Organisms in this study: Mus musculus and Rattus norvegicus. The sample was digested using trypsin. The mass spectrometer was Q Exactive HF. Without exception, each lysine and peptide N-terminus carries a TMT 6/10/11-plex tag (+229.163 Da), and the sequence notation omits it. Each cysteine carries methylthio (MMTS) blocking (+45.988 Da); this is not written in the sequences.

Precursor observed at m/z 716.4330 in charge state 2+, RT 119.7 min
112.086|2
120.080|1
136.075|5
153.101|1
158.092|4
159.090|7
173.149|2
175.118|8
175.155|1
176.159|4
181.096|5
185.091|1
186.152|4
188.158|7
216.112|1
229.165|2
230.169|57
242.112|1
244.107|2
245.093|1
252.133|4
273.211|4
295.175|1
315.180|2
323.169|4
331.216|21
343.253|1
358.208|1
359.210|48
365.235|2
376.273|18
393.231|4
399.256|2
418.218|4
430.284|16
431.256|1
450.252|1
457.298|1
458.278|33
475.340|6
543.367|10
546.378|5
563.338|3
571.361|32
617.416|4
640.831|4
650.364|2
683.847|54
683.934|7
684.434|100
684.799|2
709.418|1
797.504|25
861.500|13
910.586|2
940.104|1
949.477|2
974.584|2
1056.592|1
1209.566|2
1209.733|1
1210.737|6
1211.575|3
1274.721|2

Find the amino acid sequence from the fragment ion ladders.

The precursor at m/z 716.4330, charge 2+, has a neutral mass of 1430.851 Da.

y ions: C-terminus first, starting mass water plus a proton (19.018):
y1 376.273: +357.255 = K(+229.16)
y2 475.340: +99.067 = V
y3 546.378: +71.038 = A
y4 617.416: +71.038 = A
y6 861.500: +244.084 = a gap (could be D + E, or M(+15.99) + P, in either order)
y7 974.584: +113.084 = L/I
Going from the last y ion to the whole peptide (MH+): 457.27 = a gap (could be D + L/I, or E + V, or M + P, after taking off the terminal +229.16, in either order)

b series, N-terminal end first, starting from the mass of a proton (1.007):
b1 359.210: +358.203 = E with the terminal +229.16
b2 458.278: +99.068 = V
b3 571.361: +113.083 = L/I
b 1056.592: +485.231 = residues not identified by this step
What is left from the last b ion to MH+ less water: 357.26 = K(+229.16)

These steps get as far as EVL<gap 244.084>AAVK, leaving the gaps open. L = Leu or Ile.

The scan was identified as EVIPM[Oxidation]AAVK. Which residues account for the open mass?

PM[Oxidation] accounts for the 244.084 gap (calc. 244.088).
Peptide mass: 1430.857 Da (calculated).

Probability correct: 99%
Assignments:
  376.273 y1
  475.340 y2
  546.378 y3
  617.416 y4
  861.500 y6
  431.256 y6^2+
  974.584 y7
  359.210 b1
  458.278 b2
  571.361 b3
  1056.592 b8
  797.504 y6-64
  399.256 y6-64^2+
  910.586 y7-64
  331.216 a1
  430.284 a2
  543.367 a3
  684.434 precursor-64^2+
  230.169 cleaved tag